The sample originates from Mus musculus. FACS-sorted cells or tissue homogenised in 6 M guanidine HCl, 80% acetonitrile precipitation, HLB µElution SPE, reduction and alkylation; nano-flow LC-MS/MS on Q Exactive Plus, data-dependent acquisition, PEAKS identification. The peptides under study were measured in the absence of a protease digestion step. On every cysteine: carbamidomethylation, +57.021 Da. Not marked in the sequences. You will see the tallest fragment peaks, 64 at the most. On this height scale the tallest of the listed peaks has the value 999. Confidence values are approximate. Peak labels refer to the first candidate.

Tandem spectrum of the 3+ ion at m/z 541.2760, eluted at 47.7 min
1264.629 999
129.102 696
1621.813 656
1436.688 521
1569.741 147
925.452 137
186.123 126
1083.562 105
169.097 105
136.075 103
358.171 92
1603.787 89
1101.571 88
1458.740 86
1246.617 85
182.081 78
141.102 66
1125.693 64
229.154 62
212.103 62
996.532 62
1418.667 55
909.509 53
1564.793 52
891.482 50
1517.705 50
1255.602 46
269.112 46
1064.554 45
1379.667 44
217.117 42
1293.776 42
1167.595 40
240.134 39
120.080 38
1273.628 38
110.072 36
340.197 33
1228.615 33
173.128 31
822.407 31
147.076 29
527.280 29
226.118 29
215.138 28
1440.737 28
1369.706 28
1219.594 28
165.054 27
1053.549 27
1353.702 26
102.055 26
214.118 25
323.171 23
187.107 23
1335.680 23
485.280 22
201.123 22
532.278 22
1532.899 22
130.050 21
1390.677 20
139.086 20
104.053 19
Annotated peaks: 104.053: M immonium | 136.075: Y immonium | 169.097: b2-NH3 | 182.081: y1 | 186.123: b2 | 212.103: int(PN) | 226.118: b3-NH3 | 269.112: y2 | 340.197: int(PNK) | 358.171: b4 | 527.280: y9^2 | 925.452: y8 | 1053.549: y9 | 1167.595: y10 | 1335.680: b13-H2O | 1353.702: b13 | 1379.667: y12 | 1418.667: y13-H2O | 1436.688: y13 | 1440.737: b14 | 1564.793: y14 | 1621.813: precursor
First choice: GKGDPNKPRGKMSSY - 0.99
Mass error: +1.2 ppm; Source protein: High mobility group protein B2 (Hmgb2, P30681)